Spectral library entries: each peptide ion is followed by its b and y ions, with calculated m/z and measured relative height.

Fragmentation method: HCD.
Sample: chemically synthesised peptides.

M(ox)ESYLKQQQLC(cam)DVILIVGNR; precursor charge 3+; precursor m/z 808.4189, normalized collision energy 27
175.119	8	y1
277.085	30	b2
346.183	39	y3
364.117	15	b3
445.252	62	y4
527.181	13	b4
558.336	60	y5
576.771	27	b9^2+
633.313	13	b10^2+
640.265	21	b5
671.420	100	y6
770.842	56	b12^2+
784.504	95	y7
820.376	43	b13^2+
876.918	27	b14^2+
883.572	18	y8
892.496	29	y15^2+
933.460	11	b15^2+
998.599	44	y9
1024.477	19	b8
1074.086	43	y18^2+
1138.607	11	y19^2+
1158.630	50	y10
1265.620	17	b10
1271.714	13	y11

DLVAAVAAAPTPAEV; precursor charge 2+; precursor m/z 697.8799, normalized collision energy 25
118.086	5	y1
229.118	62	b2
247.129	13	y2
328.187	29	b3
399.224	29	b4
415.219	100	y4
470.261	74	b5
516.266	7	y5
569.329	50	b6
613.319	73	y6
640.366	41	b7
684.356	67	y7
711.404	53	b8
755.393	12	y8
782.441	49	b9
826.430	40	y9
925.499	11	y10
980.541	5	b11
996.536	6	y11

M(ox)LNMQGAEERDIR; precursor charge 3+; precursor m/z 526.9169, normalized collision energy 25
175.119	5	y1
261.127	18	b2
288.203	38	y2
344.690	3	y5^2+
375.170	5	b3
409.212	4	y6^2+
444.730	1	y7^2+
473.241	21	y8^2+
506.210	3	b4
537.270	12	y9^2+
602.791	28	y10^2+
646.274	8	b11^2+
659.812	100	y11^2+
716.354	17	y12^2+

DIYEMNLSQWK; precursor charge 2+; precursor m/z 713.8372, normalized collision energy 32
147.113	100	y1
229.118	82	b2
333.192	41	y2
461.251	28	y3
521.224	27	b4
548.283	66	y4
661.367	30	y5
775.410	53	y6
906.450	74	y7
1035.493	69	y8
1198.556	47	y9

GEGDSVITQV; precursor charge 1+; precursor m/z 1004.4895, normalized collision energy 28
187.071	12	b2
244.093	7	b3
246.145	44	y2
347.193	48	y3
359.120	52	b4
446.152	21	b5
460.277	41	y4
545.220	100	b6
559.345	7	y5
646.377	3	y6
658.304	77	b7
759.352	44	b8
818.425	3	y8
887.411	32	b9

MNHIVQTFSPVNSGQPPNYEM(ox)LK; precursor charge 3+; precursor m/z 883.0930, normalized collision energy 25
147.113	2	y1
383.150	6	b3
407.232	3	y3
455.721	5	y7^2+
496.234	9	b4
504.247	100	y8^2+
529.758	3	b9^2+
536.275	4	y4
568.276	1	y9^2+
578.284	5	b10^2+
595.302	9	b5
627.819	2	b11^2+
684.840	4	b12^2+
699.338	2	y5
723.361	9	b6
728.356	9	b13^2+
756.867	4	b14^2+
795.385	9	y14^2+
813.381	3	y6
820.896	5	b15^2+
824.408	7	b7
838.901	3	y15^2+
910.434	10	y7
971.477	6	b8
1007.487	88	y8
1056.502	2	b19^2+
1058.509	19	b9
1135.545	2	y9
1192.567	6	y10
1194.541	2	b21^2+
1254.630	8	b11
1279.599	4	y11
1368.673	2	b12
1393.642	3	y12
1512.726	1	b14
1640.785	11	b15

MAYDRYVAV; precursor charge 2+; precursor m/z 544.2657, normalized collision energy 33
118.086	42	y1
189.123	39	y2
203.085	31	b2
607.356	18	y5
637.276	20	b5
722.383	21	y6
800.340	33	b6
885.446	100	y7
899.408	35	b7
956.484	72	y8
970.445	22	b8

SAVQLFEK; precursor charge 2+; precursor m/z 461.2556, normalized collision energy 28
147.113	12	y1
159.076	58	b2
258.145	19	b3
276.155	12	y2
332.687	3	y5^2+
382.221	29	y6^2+
386.203	4	b4
417.740	2	y7^2+
423.224	26	y3
499.287	2	b5
536.308	52	y4
646.356	14	b6
664.366	73	y5
763.435	100	y6
775.398	1	b7
834.472	10	y7

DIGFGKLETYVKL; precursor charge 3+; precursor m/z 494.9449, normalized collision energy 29
132.102	4	y1
229.118	18	b2
260.197	22	y2
286.140	4	b3
312.192	1	y5^2+
359.265	4	y3
433.208	1	b4
497.303	3	y8^2+
522.329	2	y4
525.813	13	y9^2+
599.348	8	y10^2+
623.376	4	y5
627.858	100	y11^2+
684.400	1	y12^2+
731.409	1	b7
752.419	5	y6
860.451	1	b8
865.503	7	y7
993.598	1	y8
1050.619	3	y9

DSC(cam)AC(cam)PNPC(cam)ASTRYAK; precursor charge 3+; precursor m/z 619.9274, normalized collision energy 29
147.113	5	y1
203.066	7	b2
218.150	1	y2
363.097	10	b3
363.201	1	y6^2+
381.213	1	y3
434.134	7	b4
478.735	2	y8^2+
527.261	40	y9^2+
537.314	1	y4
584.282	10	y10^2+
594.165	3	b5
632.809	100	y11^2+
638.362	1	y5
712.824	72	y12^2+
725.394	6	y6
748.343	49	y13^2+
796.431	8	y7
828.358	26	y14^2+
956.462	4	y8
1053.515	31	y9
1167.557	3	y10
1264.610	10	y11

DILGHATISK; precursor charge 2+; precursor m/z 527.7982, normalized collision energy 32
147.113	67	y1
229.118	64	b2
234.145	34	y2
328.690	27	y6^2+
342.202	10	b3
357.201	28	y7^2+
413.743	81	y8^2+
448.277	14	y4
470.285	9	y9^2+
519.314	28	y5
607.320	10	b6
656.373	31	y6
708.367	13	b7
713.394	100	y7
821.452	11	b8
826.478	70	y8

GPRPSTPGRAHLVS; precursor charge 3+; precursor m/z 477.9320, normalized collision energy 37
106.050	2	y1
155.081	2	b2
205.118	4	y2
298.661	1	b6^2+
311.183	4	b3
453.749	6	b9^2+
489.267	6	b10^2+
495.267	2	b5
557.797	100	b11^2+
596.315	4	b6
614.339	17	b12^2+
663.873	1	b13^2+
739.421	1	y7
750.389	1	b8
836.474	1	y8
977.528	1	b10